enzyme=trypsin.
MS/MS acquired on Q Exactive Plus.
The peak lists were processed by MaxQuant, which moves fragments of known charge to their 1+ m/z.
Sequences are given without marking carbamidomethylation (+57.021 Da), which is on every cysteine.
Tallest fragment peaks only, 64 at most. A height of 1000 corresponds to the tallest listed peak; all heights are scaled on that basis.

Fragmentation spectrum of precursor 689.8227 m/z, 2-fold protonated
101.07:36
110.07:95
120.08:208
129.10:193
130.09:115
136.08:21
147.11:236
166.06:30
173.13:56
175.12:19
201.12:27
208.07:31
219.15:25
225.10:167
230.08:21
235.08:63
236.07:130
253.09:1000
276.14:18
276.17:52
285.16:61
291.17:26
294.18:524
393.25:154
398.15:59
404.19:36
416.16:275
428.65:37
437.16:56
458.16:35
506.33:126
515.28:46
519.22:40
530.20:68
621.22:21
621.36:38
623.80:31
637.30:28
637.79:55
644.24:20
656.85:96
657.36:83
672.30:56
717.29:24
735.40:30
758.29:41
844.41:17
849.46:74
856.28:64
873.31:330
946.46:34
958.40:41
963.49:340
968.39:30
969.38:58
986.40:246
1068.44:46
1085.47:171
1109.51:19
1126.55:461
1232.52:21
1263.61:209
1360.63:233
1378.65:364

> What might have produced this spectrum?
DHYNNNDIVFK (99%)

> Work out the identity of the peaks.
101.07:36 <unknown>
110.07:95 <Imm-H>
120.08:208 <Imm-F>
129.10:193 <y1-H2O+>
130.09:115 <y1-NH3+>
136.08:21 <Imm-Y>
147.11:236 <y1+>
166.06:30 <unknown>
173.13:56 <unknown>
175.12:19 <unknown>
201.12:27 <unknown>
208.07:31 <unknown>
219.15:25 <unknown>
225.10:167 <a2+>
230.08:21 <int ND>
235.08:63 <b2-H2O+>
236.07:130 <unknown>
253.09:1000 <b2+>
276.14:18 <unknown>
276.17:52 <y2-H2O+>
285.16:61 <unknown>
291.17:26 <unknown>
294.18:524 <y2+>
393.25:154 <y3+>
398.15:59 <b3-H2O+>
404.19:36 <unknown>
416.16:275 <b3+>
428.65:37 <b7-NH3++>
437.16:56 <b7++>
458.16:35 <int NNND>
506.33:126 <y4+>
515.28:46 <unknown>
519.22:40 <unknown>
530.20:68 <b4+>
621.22:21 <unknown>
621.36:38 <y5+>
623.80:31 <y10-NH3++>
637.30:28 <unknown>
637.79:55 <unknown>
644.24:20 <b5+>
656.85:96 <unknown>
657.36:83 <unknown>
672.30:56 <unknown>
717.29:24 <unknown>
735.40:30 <y6+>
758.29:41 <b6+>
844.41:17 <unknown>
849.46:74 <y7+>
856.28:64 <b7-NH3+>
873.31:330 <b7+>
946.46:34 <y8-NH3+>
958.40:41 <a8+>
963.49:340 <y8+>
968.39:30 <b8-H2O+>
969.38:58 <b8-NH3+>
986.40:246 <b8+>
1068.44:46 <b9-NH3+>
1085.47:171 <b9+>
1109.51:19 <unknown>
1126.55:461 <y9+>
1232.52:21 <unknown>
1263.61:209 <y10+>
1360.63:233 <unknown>
1378.65:364 <precursor+>

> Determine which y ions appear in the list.
y1, y2, y3, y4, y5, y6, y7, y8, y9 and y10.